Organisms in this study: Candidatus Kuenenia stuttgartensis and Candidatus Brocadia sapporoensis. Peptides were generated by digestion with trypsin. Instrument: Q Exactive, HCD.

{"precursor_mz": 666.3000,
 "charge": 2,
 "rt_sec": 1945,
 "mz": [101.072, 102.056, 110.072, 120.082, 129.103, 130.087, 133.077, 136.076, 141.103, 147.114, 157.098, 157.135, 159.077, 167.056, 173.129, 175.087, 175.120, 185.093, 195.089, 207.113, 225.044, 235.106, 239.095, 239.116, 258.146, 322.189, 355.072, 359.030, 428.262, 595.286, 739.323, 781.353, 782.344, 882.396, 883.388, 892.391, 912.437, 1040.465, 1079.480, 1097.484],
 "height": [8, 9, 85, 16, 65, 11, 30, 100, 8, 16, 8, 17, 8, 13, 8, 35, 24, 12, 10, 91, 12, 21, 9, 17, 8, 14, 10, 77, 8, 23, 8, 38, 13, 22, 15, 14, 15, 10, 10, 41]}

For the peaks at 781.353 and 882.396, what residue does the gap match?
Gap 101.043: threonine (T), residue mass 101.048.

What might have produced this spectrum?
AYGGTTGESGEFR
ID confidence: firm, 99%
Close rivals: -

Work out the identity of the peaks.
mz,ion
102.056,immonium E
120.082,immonium F
136.076,immonium Y
159.077,internal GT
175.120,y1
207.113,a2
235.106,b2
322.189,y2
595.286,y5
781.353,y7
882.396,y8
1040.465,y10
1079.480,y11-H2O
1097.484,y11

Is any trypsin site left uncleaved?
Zero missed sites.